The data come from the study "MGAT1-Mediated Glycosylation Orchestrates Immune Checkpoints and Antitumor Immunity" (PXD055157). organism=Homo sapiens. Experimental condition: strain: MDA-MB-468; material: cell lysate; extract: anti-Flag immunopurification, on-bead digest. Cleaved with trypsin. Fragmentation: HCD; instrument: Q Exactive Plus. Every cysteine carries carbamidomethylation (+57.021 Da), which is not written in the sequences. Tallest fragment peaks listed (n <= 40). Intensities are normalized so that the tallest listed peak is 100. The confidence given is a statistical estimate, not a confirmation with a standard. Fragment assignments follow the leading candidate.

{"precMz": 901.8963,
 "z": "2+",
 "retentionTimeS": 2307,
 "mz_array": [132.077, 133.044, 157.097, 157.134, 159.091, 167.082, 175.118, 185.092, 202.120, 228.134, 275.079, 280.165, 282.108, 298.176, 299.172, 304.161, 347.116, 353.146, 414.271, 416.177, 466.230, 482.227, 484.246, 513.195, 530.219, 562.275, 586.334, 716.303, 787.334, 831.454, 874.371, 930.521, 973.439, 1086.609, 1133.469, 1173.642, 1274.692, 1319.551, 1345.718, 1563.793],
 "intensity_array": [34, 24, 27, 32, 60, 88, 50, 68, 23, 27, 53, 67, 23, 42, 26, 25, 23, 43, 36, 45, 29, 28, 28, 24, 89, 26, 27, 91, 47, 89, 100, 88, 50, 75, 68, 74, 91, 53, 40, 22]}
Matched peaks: 416.177 (y4) | 530.219 (y5 +N) | 716.303 (y6 +W) | 787.334 (y7 +A) | 874.371 (y8 +S) | 973.439 (y9 +V) | 1133.469 (y10 +C) | 1319.551 (y11 +W) | 484.246 (b5) | 513.195 (y5-NH3) | 353.146 (b4-H2O) | 466.230 (b5-H2O) | 280.165 (internal-PSL-H2O) | 298.176 (internal-PSL) | 133.044 (Imm-C(cam)) | 159.091 (Imm-W)
Rank 1: ADPSLWCVSAWNDN[Ammonia-loss]GK
How sure: moderate
Alternatives: ADPSLWCVSAWN[Ammonia-loss]DNGK [very weak]
The doubt is over which residue is modified.
Precursor neutral mass: 1801.778 Da